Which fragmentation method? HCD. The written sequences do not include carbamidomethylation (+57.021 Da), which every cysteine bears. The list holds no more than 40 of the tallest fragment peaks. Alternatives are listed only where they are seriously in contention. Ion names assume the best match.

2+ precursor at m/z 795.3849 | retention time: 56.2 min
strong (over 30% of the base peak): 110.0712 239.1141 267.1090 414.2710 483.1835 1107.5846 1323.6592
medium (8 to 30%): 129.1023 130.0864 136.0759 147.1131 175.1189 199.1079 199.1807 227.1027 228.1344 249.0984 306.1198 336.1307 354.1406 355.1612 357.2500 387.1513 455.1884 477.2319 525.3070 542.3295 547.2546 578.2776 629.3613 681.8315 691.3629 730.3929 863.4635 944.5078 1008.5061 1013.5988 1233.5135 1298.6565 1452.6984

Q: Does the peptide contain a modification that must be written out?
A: No reportable modification.

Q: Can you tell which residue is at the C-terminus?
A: It is lysine (K).

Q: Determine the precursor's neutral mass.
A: 1588.755 Da, where the mass equals 2 times (m/z − 1.00728).

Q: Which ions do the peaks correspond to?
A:
y1 147.1131
y3 357.2500
y4 414.2710
y5 542.3295
y6 629.3613
y8 863.4635
y10 1107.5846
y12 1323.6592
y13 1452.6984
b2 267.1090
b3 354.1406
b4 483.1835
b11 1233.5135
y1-H2O 129.1023
y1-NH3 130.0864
y5-NH3 525.3070
b2-H2O 249.0984
b3-H2O 336.1307
a2 239.1141
a4 455.1884
internal EP-CO 199.1079
internal EP 227.1027
immonium H 110.0712

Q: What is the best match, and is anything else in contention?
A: HESEPFSFSQGPLK, 0.99

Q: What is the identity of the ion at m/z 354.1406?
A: mz=354.1406; ion=b3; description=the first 3 residues (HES), charge 1+

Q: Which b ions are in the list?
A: b2, b3, b4 and b11.

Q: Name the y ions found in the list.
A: y1, y3, y4, y5, y6, y8, y10, y12 and y13.

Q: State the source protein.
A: C-terminal-binding protein 1 (CTBP1, Q13363), residues 292 to 305.